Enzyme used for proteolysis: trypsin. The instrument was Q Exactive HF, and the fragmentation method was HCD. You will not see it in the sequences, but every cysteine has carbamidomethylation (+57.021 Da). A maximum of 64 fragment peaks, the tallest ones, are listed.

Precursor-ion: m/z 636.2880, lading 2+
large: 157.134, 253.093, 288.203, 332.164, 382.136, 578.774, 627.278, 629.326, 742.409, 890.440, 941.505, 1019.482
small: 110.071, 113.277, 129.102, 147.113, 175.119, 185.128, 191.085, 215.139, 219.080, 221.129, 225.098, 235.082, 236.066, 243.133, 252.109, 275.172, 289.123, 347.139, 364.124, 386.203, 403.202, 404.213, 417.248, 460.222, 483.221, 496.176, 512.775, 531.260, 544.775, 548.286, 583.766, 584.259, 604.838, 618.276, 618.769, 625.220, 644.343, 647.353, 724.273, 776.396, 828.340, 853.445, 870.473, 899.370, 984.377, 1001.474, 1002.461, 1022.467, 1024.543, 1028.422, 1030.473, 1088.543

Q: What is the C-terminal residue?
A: R, that is, arginine.

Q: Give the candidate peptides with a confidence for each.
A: N[Deamidated]HENEVMELR
Probability: 99%

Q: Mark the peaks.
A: 110.07 -> immonium H | 175.12 -> y1 | 215.14 -> internal EL-CO | 225.10 -> a2 | 235.08 -> b2-H2O | 236.07 -> b2-NH3 | 243.13 -> internal EL | 253.09 -> b2 | 288.20 -> y2 | 364.12 -> b3-H2O | 382.14 -> b3 | 417.25 -> y3 | 496.18 -> b4 | 531.26 -> y4-NH3 | 548.29 -> y4 | 578.77 -> y9++ | 625.22 -> b5 | 627.28 -> prec-H2O++ | 647.35 -> y5 | 776.40 -> y6 | 890.44 -> y7 | 984.38 -> b8 | 1001.47 -> y8-H2O | 1002.46 -> y8-NH3 | 1019.48 -> y8

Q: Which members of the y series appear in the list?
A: y1, y2, y3, y4, y5, y6, y7, y8 and y9.

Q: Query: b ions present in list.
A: b2, b3, b4, b5 and b8.

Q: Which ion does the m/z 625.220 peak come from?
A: The identity of the m/z 625.220 peak is b5: the first 5 residues (NHENE), charge 1+.